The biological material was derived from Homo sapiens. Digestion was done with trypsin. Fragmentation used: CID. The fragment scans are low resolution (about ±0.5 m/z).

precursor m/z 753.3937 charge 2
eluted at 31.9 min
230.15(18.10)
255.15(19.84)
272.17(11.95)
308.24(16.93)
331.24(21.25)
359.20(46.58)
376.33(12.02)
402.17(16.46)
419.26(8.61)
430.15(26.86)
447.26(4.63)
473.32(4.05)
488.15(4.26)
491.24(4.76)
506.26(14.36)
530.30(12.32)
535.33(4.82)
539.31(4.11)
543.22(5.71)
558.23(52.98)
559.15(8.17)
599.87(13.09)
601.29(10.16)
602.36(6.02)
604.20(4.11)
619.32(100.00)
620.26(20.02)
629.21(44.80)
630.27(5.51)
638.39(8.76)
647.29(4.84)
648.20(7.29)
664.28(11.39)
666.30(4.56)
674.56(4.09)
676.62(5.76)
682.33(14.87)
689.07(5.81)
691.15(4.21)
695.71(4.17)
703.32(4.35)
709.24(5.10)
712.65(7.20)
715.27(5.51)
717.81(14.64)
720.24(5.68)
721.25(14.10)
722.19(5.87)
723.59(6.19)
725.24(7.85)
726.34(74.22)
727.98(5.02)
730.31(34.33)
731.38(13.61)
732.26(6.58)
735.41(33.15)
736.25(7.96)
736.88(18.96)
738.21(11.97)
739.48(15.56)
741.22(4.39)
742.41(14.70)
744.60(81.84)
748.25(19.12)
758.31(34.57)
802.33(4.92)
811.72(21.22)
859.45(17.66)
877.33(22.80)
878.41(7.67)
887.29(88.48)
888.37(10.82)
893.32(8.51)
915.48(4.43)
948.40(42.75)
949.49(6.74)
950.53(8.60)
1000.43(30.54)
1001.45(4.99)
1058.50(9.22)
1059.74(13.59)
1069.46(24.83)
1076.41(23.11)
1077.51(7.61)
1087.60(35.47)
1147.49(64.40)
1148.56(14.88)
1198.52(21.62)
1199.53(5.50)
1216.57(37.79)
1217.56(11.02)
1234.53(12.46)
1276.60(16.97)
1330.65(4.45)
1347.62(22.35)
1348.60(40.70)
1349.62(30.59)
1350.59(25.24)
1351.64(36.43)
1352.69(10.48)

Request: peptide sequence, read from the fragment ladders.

The precursor is at m/z 753.3937, its charge is 2+, and its neutral mass is 1504.773 Da.

y ions: C-terminus first, starting mass water plus a proton (19.018):
y2 272.17: +253.15 = a mass that would fit P + R
y3 419.26: +147.09 = F
y4 506.26: +87.00 = S
y5 619.32: +113.06 = L/I
y6 748.25: +128.93 = E
y7 877.33: +129.08 = E
y8 948.40: +71.07 = A
y9 1076.41: +128.01 = Q
y10 1147.49: +71.08 = A
Taking the last y ion from MH+ leaves 358.29 = E with the terminal +229.16

b ladder from the N-terminus, baseline proton = 1.007:
b1 359.20: +358.19 = E with the terminal +229.16
b2 430.15: +70.95 = A
b3 558.23: +128.08 = Q
b4 629.21: +70.98 = A
b5 758.31: +129.10 = E
b6 887.29: +128.98 = E
b7 1000.43: +113.14 = L/I
b8 1087.60: +87.17 = S
b9 1234.53: +146.93 = F
Remainder from the last b ion to MH+ minus water: 253.24 = a mass that would fit P + R

Sequence with mass gaps: (tmt)-EAQAEELSF<253.15>. Each L may be isoleucine.

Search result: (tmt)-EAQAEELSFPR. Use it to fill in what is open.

- PR: calculated 253.154, observed 253.15
Calculated mass 1504.772 Da; observed 1504.773 Da.

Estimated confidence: 0.99
Identified fragments: y(2)-NH3 (255.15), y(2) (272.17), a(1) (331.24), b(1) (359.20), a(2) or y(3)-NH3 (402.17), y(3) (419.26), b(2) (430.15), y(4)-H2O (488.15), y(4) (506.26), a(3) (530.30), b(3) (558.23), b(3) isotope (559.15), a(4) or y(5)-H2O (601.29), y(5) (619.32), y(5) isotope (620.26), b(4) (629.21), b(4) isotope (630.27), b(5)-NH3 (741.22), p-H2O++ (744.60), y(6) (748.25), b(5) (758.31), y(7) (877.33), y(7) isotope (878.41), b(6) (887.29), b(6) isotope (888.37), y(8) (948.40), y(8) isotope (949.49), b(7) (1000.43), b(7) isotope (1001.45), b(8)-H2O (1069.46), y(9) (1076.41), y(9) isotope (1077.51), b(8) (1087.60), y(10) (1147.49), y(10) isotope (1148.56), b(9)-H2O (1216.57), b(9) (1234.53)